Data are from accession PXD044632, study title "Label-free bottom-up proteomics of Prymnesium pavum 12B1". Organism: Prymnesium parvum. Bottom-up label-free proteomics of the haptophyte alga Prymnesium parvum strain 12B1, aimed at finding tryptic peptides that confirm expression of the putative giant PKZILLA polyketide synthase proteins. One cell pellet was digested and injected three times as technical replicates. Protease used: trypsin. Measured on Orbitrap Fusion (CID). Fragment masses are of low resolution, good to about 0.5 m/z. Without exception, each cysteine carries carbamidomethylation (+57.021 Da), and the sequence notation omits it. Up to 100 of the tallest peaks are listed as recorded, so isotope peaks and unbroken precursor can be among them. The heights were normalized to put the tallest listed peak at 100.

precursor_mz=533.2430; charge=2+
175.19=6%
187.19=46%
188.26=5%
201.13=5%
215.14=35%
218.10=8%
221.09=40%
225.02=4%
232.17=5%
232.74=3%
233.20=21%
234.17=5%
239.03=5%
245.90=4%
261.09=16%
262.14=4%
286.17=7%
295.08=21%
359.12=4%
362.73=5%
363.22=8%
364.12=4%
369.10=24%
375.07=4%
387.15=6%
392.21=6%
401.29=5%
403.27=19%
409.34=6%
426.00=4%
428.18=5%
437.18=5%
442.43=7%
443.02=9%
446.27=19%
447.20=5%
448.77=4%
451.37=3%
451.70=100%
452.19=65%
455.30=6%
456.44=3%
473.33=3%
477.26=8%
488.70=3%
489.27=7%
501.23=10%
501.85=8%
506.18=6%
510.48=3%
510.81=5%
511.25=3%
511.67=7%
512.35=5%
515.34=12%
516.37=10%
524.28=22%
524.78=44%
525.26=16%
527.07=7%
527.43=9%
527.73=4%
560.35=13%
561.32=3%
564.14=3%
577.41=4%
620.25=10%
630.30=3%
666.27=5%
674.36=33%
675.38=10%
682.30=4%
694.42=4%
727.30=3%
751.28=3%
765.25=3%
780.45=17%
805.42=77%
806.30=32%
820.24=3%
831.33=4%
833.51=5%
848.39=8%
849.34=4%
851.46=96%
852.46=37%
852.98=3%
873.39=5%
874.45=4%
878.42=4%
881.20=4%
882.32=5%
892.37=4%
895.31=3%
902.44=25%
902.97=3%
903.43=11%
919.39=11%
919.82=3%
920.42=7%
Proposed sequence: YPMNNPMAK
Reliability: 0.99
Other possibilities: n/a
Modifications: none
Calculated mass: 1064.4783 Da
Bonds covered: 7 of 8
Protein match: glutathione transferase (AB1Y20_009985, A0AB34K642)
Location: 217-225
Organism: Prymnesium parvum
Order not fixed by the main ion series: P6-M7
Ion assignments:
mz,ion
451.70,y8^2
805.42,y7
674.36,y6
806.30,y7+i
902.44,y8
524.28,p-H2O^2
233.20,a2
446.27,y4
403.27,y7^2
261.09,b2
560.35,y5
919.39,b8
620.25,b5
675.38,y6+i
848.39,b7
218.10,y2
489.27,b4-NH3
506.18,b4
392.21,b3
447.20,y4+i
201.13,y2-NH3
849.34,b7+i
831.33,b7-NH3
561.32,y5+i